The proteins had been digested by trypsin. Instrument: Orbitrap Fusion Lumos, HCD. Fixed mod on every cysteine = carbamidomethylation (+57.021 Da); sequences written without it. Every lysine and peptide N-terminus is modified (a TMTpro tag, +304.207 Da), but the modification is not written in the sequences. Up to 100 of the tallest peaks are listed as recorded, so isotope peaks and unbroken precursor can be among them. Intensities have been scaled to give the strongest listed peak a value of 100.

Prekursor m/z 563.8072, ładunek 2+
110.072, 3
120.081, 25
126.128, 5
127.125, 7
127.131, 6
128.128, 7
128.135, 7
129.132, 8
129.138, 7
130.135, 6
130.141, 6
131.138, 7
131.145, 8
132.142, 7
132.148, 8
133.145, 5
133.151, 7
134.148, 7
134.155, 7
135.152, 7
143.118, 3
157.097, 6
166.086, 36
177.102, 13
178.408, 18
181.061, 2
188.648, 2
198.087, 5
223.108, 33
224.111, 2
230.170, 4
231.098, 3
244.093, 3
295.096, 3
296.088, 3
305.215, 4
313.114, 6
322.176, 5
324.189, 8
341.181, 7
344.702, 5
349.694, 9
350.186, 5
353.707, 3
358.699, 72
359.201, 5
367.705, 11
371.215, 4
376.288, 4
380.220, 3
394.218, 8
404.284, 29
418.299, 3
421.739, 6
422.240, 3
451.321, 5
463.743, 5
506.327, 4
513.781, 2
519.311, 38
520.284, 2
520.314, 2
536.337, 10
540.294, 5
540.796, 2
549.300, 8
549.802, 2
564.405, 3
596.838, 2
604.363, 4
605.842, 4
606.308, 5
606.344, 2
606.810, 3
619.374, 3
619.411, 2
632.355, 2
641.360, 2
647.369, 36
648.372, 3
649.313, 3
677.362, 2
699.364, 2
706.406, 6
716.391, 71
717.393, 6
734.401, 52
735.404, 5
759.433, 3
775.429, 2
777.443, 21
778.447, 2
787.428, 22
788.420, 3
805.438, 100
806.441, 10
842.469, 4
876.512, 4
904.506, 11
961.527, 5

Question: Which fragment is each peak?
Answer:
  166.086 y1
  223.108 y2
  322.176 y3
  404.284 b1
  519.311 b2
  647.369 b3
  734.401 b4
  805.438 b5
  904.506 b6
  961.527 b7
  716.391 b4-H2O
  787.428 b5-H2O
  376.288 a1
  619.374 a3
  706.406 a4
  777.443 a5
  876.512 a6
  157.097 int VG
  244.093 int DQ
  120.081 immonium F
  305.215 tag ion
  126.128 reporter
  127.125 reporter
  127.131 reporter
  128.128 reporter
  128.135 reporter
  129.132 reporter
  129.138 reporter
  130.135 reporter
  130.141 reporter
  131.138 reporter
  131.145 reporter
  132.142 reporter
  132.148 reporter
  133.145 reporter
  133.151 reporter
  134.148 reporter
  134.155 reporter
  135.152 reporter
  224.111 y2 iso1
  520.314 b2 iso1
  648.372 b3 iso1
  717.393 b4-H2O iso1
  735.404 b4 iso1
  778.447 a5 iso1
  806.441 b5 iso1

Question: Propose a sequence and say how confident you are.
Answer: VDQSAVGF
Assignment confidence: very high
Next best: none found